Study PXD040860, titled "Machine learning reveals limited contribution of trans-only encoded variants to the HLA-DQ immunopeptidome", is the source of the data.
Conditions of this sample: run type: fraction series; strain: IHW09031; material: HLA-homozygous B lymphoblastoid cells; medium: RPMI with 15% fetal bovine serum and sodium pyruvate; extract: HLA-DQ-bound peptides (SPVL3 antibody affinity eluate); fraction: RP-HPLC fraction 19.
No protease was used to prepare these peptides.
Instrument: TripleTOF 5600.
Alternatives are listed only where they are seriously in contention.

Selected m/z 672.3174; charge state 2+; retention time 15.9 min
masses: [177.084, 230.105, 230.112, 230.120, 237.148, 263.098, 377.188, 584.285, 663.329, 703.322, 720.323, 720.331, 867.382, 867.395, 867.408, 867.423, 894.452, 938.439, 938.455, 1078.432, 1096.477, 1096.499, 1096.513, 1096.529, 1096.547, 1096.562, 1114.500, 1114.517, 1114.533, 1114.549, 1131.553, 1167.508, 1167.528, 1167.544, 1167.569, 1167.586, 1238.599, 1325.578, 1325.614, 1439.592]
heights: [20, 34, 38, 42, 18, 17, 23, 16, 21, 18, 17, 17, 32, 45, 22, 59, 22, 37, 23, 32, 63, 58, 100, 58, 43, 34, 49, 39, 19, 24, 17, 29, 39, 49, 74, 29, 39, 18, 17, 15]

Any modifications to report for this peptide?
The answer is no.

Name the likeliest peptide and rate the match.
* TQFVRFDSDAAS, probability 99%

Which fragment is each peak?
{"y2": 177.084, "b2": 230.112, "b3": 377.188, "b10++": 584.285, "parent-H2O++": 663.329, "b7": 894.452, "b9": 1096.499, "y10": 1114.517, "b10": 1167.544, "b11": 1238.599}

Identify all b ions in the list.
b2, b3, b7, b9, b10 and b11.

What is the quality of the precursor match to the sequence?
That is an error of +3.6 ppm, since the calculated m/z is 672.3149.

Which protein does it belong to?
HLA class I histocompatibility antigen, A alpha chain (HLA-A, P04439), residues 55 to 66; the same sequence is also encoded elsewhere (other genes: 2).

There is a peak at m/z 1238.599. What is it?
m/z 1238.599: b11, the first 11 residues (TQFVRFDSDAA), charge 1+.